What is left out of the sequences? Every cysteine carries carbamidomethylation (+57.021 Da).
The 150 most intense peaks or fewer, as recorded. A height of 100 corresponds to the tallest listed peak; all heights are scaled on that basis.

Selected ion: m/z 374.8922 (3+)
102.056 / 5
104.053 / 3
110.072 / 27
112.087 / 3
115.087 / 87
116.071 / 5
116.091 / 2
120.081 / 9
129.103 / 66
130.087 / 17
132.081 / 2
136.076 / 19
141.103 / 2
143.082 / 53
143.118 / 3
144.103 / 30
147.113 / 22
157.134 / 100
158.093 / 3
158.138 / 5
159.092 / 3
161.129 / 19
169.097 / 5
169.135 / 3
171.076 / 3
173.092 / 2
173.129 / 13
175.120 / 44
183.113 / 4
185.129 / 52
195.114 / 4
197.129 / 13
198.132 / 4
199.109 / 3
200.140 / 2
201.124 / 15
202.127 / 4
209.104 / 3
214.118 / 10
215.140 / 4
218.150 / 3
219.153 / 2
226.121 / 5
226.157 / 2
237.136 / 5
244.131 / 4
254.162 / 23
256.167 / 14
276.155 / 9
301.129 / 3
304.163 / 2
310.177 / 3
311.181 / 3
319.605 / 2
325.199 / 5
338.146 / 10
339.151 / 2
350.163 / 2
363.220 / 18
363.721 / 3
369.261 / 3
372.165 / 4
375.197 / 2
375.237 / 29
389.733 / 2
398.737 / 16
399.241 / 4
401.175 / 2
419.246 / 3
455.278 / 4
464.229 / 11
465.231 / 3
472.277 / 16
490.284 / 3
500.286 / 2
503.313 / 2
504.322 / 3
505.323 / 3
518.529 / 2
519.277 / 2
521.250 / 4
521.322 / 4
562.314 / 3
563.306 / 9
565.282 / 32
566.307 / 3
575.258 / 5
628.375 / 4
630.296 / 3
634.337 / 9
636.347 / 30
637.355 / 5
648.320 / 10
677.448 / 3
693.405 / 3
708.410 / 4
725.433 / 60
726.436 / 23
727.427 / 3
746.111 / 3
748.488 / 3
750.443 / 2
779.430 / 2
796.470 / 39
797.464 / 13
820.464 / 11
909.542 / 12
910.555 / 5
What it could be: no confident match
Observed mass: 1121.655 Da

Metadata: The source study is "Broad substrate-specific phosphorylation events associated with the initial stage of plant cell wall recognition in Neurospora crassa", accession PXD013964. Sampled organism(s): Neurospora crassa. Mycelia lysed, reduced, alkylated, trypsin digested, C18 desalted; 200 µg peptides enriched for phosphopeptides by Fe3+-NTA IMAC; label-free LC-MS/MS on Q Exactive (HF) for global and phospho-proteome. Sample details: strain: FGSC 2489; genotype: wild type; medium: Vogel's salts, pre-grown on 2% sucrose; treatment: cellobiose; dose: 0.5%; time: 2 minute. The protease used was trypsin.